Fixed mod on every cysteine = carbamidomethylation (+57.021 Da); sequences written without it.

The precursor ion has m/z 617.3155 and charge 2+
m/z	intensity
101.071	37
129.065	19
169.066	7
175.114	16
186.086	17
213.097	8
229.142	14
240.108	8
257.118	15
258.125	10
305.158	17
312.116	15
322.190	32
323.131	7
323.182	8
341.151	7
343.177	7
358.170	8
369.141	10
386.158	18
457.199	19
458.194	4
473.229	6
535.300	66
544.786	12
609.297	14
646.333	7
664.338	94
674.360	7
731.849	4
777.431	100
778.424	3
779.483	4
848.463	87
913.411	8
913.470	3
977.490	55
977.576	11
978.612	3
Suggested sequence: AGQEALENVFR
Est. probability: 0.99
Mods: none; Molecular formula: C53H84N16O18; Precursor error: +1.2 ppm; Bond coverage: 7 of 10; Residues the ladder does not order: A1-G2, N8-V9, F10-R11
Labelled peaks: a2 = 101.07; b2 = 129.07; internal GQ = 186.09; y2-NH3 = 305.16; y2 = 322.19; b4-NH3 = 369.14; b5 = 457.20; y4 = 535.30; y5-H2O = 646.33; y5 = 664.34; y6 = 777.43; y7 = 848.46; y8 = 977.49

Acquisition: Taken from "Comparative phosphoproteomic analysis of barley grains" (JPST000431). The study asks how abscisic acid signalling through protein phosphorylation changes during after-ripening, when barley seed dormancy is lost. Phosphoproteomes of embryos from barley grains were compared. Sample details: organism: Hordeum vulgare; material: seed embryo; extract: phosphopeptide enrichment (HAMMOC). Peptides were generated by digestion with trypsin. Recorded on TripleTOF 5600.